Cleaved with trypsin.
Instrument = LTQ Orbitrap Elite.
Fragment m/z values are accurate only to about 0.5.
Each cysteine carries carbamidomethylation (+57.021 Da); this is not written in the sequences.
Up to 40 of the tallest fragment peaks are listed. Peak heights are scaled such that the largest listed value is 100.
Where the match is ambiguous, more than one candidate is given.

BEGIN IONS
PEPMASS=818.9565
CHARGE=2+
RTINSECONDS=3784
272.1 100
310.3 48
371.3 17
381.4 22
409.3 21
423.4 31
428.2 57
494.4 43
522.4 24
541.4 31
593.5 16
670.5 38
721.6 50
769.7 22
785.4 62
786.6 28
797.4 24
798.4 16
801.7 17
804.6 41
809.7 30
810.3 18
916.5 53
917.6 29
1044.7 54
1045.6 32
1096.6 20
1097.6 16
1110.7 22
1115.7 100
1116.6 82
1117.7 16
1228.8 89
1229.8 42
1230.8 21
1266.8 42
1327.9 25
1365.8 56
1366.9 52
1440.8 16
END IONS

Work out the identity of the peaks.
272.1: y2
371.3: y3
428.2: y4
541.4: y5
670.5: y6
785.4: y7
916.5: y8
1044.7: y9
1115.7: y10
1228.8: y11
1327.9: y12
1440.8: y13
769.7: y14(2+)
310.3: b3
409.3: b4
522.4: b5
593.5: b6
721.6: b7
1096.6: b10
1266.8: b12
1365.8: b13
381.4: a4
494.4: a5
809.7: parent-H2O(2+)
786.6: y7 isotope
917.6: y8 isotope
1045.6: y9 isotope
1097.6: b10 isotope
1116.6: y10 isotope
1229.8: y11 isotope
1366.9: b13 isotope

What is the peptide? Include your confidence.
VPLVLAQMDELGVPR (near certain)

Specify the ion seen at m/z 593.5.
At m/z 593.5 the ion is b6, which denotes the first 6 residues (VPLVLA), charge 1+.